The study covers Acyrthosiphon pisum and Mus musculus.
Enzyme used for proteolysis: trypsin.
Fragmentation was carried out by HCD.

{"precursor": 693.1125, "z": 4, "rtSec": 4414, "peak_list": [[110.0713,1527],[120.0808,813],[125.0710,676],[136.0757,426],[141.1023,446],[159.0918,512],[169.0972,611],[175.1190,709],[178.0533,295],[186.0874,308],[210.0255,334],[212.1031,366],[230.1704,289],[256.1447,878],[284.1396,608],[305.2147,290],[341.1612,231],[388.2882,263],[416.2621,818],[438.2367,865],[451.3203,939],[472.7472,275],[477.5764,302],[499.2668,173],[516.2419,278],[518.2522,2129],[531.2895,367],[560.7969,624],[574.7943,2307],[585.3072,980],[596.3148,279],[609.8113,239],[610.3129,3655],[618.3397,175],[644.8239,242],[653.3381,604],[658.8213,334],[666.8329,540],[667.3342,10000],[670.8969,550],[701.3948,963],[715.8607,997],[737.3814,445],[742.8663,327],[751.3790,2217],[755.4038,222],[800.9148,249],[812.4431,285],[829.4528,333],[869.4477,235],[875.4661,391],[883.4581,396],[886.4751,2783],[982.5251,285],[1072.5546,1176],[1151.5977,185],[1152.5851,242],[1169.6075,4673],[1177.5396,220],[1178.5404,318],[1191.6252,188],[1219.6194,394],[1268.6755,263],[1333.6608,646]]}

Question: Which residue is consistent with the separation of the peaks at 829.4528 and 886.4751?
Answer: Gap: 57.0223 | Match: glycine (G) | Residue mass: 57.0215

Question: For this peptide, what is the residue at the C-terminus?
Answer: Arginine (R)

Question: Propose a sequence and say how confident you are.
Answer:
  [TMTpro]-RGNAGDC[Carbamidomethyl]LANPAVPWGQGIDIQR - 0.99

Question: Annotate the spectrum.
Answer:
175.1190	y1
416.2621	y3
531.2895	y4
701.3948	y6
829.4528	y7
886.4751	y8
1072.5546	y9
1169.6075	y10
585.3072	y10++
1268.6755	y11
875.4661	b6
438.2367	b6++
518.2522	b7++
574.7943	b8++
1219.6194	b9
610.3129	b9++
1333.6608	b10
667.3342	b10++
715.8607	b11++
751.3790	b12++
800.9148	b13++
869.4477	y8-NH3
1151.5977	y10-H2O
1152.5851	y10-NH3
658.8213	b10-NH3++
742.8663	b12-NH3++
1191.6252	a9
141.1023	int. PA-CO
169.0972	int. PA
186.0874	int. NA
212.1031	int. NP
256.1447	int. PW-CO
284.1396	int. PW
341.1612	int. PWG
159.0918	W immonium
305.2147	intact tag

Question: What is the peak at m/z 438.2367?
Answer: m/z: 438.2367 | Ion: b6++ | Description: the first 6 residues (RGNAGD), charge 2+